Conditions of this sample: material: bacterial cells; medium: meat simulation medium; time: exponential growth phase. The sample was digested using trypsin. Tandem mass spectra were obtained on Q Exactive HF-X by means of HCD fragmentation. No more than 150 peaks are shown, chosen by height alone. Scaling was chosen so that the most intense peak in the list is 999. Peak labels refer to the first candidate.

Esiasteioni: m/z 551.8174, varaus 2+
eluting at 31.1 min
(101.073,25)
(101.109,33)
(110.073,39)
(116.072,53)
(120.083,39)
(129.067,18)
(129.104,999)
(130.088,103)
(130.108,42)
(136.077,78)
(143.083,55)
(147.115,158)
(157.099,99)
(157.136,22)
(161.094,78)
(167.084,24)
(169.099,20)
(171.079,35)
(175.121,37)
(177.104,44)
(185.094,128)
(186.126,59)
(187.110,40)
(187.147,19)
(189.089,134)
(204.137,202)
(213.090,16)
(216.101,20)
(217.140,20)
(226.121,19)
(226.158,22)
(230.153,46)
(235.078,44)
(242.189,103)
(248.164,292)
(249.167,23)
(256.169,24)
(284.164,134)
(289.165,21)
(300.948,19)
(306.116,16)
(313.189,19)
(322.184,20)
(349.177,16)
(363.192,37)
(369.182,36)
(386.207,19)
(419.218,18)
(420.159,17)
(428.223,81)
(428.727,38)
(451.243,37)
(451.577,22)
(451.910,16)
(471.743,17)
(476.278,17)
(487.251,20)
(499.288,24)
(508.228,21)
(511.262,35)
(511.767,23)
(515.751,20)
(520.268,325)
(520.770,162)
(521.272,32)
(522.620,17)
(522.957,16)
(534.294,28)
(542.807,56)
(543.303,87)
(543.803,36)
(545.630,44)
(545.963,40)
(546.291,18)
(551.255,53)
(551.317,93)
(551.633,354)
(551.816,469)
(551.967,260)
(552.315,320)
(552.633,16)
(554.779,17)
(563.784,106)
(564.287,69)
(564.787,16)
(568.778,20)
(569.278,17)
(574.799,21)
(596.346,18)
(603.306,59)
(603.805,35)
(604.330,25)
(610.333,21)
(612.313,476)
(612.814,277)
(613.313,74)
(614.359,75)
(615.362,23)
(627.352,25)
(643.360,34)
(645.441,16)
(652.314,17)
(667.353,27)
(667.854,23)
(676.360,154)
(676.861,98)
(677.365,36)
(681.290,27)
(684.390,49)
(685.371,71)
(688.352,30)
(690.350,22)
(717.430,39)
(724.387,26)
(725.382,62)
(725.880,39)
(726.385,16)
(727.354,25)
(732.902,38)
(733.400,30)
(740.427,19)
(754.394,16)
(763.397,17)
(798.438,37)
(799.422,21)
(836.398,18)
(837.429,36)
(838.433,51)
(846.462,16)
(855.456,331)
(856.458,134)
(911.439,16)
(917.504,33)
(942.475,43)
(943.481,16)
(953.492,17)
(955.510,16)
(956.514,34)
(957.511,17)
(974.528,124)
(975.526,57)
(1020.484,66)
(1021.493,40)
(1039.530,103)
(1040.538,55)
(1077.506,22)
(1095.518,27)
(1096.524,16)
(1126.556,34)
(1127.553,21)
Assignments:
mz,ion
147.115,y1 +K
248.164,y2 +T
363.192,y3 +D
476.278,y4 +I
604.330,y5 +Q
717.430,y6 +L
846.462,y7 +E
917.504,y8 +A
974.528,y9 +G
186.126,b2 +KG
386.207,b4 +AE
499.288,b5 +L
627.352,b6 +Q
740.427,b7 +I
855.456,b8 +D
956.514,b9 +T
129.104,y1-18
130.088,y1-17
230.153,y2-18
169.099,b2-17
369.182,b4-17
610.333,b6-17
838.433,b8-17
101.109,a1
542.807,parent-18^2+
543.303,parent-17^2+
551.816,parent^2+
101.073,imm(Q)
130.108,y1-18 isotope
249.167,y2 isotope
543.803,parent-17^2+ isotope
552.315,parent^2+ isotope
856.458,b8 isotope
957.511,b9 isotope
975.526,y9 isotope
Possible identities:
#1 KGAELQIDTK (confidence 99%)
Mass error: +15.6 ppm | Backbone bonds with an ion: 9 of 9 | Source protein: Ribosome maturation factor RimM (rimM, A0A9Q3T068) | Position in protein: 38-47 | Organism: Leuconostoc gasicomitatum
Likely interfering peptide: M(+15.99)SANPIANGGR [z=2] - y1 175.121, b2 235.078, y3 289.165, b3 306.116, b4 420.159, y7 684.390